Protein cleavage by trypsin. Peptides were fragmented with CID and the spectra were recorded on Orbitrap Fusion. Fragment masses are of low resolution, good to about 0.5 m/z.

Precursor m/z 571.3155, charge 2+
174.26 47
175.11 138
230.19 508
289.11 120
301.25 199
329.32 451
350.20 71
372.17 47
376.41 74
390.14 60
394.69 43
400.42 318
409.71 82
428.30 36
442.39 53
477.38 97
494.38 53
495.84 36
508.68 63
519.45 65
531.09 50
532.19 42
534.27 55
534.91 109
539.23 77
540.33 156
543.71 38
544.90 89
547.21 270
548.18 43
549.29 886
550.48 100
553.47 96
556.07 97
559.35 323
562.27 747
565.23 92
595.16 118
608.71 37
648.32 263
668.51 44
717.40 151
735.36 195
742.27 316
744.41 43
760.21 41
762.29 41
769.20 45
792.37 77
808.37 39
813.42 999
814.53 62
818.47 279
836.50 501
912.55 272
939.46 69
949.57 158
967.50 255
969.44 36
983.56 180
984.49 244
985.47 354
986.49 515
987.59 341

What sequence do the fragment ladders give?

In neutral form, the 2+ precursor at m/z 571.3155 has a mass of 1140.616 Da.

y series (read from the C-terminus; start 19.018, water plus a proton):
y1 175.11: +156.09 = R
y ion 494.38: +319.27 = a gap that may be R + Y (this step gives no order)
y ion 595.16: +100.78 = T
y ion 742.27: +147.11 = F
y ion 813.42: +71.15 = A
End of the y ladder to MH+: 328.20 = V with the terminal +229.16

Series: b; read from: N-terminus; start: a proton (1.007):
b1 329.32: +328.31 = V with the terminal +229.16
b2 400.42: +71.10 = A
b3 547.21: +146.79 = F
b4 648.32: +101.11 = T
b5 735.36: +87.04 = S
b6 836.50: +101.14 = T
b7 967.50: +131.00 = M
From the final b ion to the whole peptide (MH+ minus water): 156.11 = R

The matched sequence, [TMT6plex]-VAFTSTMR, has a theoretical mass of 1140.616 Da.

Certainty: 0.99
What each peak is: 175.11 [y1], 289.11 [y2-NH3 or y5-H2O²⁺], 301.25 [a1], 329.32 [b1], 390.14 [y3-NH3], 400.42 [b2], 494.38 [y4], 519.45 [a3], 547.21 [b3], 548.18 [b3 M+1], 562.27 [precursor-H2O²⁺], 595.16 [y5], 648.32 [b4], 717.40 [b5-H2O], 735.36 [b5], 742.27 [y6], 813.42 [y7], 814.53 [y7 M+1], 818.47 [b6-H2O], 836.50 [b6], 939.46 [a7], 949.57 [b7-H2O], 967.50 [b7]